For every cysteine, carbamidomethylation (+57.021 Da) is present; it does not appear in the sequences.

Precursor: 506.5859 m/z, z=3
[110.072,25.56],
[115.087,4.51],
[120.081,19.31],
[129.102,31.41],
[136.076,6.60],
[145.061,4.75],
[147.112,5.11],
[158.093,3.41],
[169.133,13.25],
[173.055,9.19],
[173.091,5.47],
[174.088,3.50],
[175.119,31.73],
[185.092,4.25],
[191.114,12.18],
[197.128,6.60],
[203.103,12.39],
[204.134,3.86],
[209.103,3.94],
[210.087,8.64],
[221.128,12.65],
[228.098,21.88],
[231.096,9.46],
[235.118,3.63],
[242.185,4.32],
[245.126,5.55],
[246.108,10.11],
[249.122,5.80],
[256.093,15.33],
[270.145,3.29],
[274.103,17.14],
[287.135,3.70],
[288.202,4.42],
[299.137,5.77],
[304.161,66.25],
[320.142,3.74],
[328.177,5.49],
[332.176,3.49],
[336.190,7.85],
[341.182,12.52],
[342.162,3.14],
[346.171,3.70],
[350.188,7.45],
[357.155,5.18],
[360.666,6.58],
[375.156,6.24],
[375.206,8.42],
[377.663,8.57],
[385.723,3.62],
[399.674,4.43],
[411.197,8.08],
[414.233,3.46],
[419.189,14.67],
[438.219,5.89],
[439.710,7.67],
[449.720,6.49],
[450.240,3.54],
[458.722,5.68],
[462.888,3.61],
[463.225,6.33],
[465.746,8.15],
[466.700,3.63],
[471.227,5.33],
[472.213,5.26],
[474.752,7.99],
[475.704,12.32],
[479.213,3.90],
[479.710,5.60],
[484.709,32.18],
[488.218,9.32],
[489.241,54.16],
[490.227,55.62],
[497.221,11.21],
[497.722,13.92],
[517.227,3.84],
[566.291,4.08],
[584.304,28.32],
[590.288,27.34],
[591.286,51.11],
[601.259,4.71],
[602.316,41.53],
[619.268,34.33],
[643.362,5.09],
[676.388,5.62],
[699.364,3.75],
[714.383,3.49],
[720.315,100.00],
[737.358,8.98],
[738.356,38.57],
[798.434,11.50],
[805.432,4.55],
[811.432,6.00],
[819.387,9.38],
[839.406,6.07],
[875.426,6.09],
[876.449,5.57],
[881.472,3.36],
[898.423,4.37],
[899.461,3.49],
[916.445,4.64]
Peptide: LKGDTSPVTEADER (confidence 0.99)
PTMs: none
Chemical formula: C62H104N18O26
Theoretical neutral mass: 1516.7369 Da
Matched intensity: 42%
Backbone bonds with an ion: 10 of 13
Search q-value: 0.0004
Source protein: 3'(2'),5'-bisphosphate nucleotidase CysQ (cysQ, A0ABX6EHP0)
Position in protein: 47-60
Assigned peaks: y1 = 175.119, y2 = 304.161, y3 = 419.189, y4 = 490.227, y5 = 619.268, y6 = 720.315, y6++ = 360.666, y7 = 819.387, y8 = 916.445, y8++ = 458.722, b2 = 242.185, b4 = 414.233, b6 = 602.316, b7 = 699.364, b7++ = 350.188, b8 = 798.434, b9++ = 450.240, y1-NH3 = 158.093, y2-NH3 = 287.135, y4-H2O = 472.213, y5-H2O = 601.259, y8-H2O = 898.423, y8-H2O++ = 449.720, b6-H2O = 584.304, b7-H2O++ = 341.182, b9-H2O = 881.472, int GDT-H2O = 256.093, int GDT = 274.103

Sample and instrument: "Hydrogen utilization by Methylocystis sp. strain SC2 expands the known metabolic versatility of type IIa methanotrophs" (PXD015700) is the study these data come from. The sample analysed here came from Methylocystis hydrogenophila. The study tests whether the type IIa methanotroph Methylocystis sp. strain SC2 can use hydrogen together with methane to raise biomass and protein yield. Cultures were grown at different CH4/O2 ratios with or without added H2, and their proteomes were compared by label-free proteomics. The sample: strain: SC2; material: cells. The digest was prepared with trypsin. MS instrument: Q Exactive.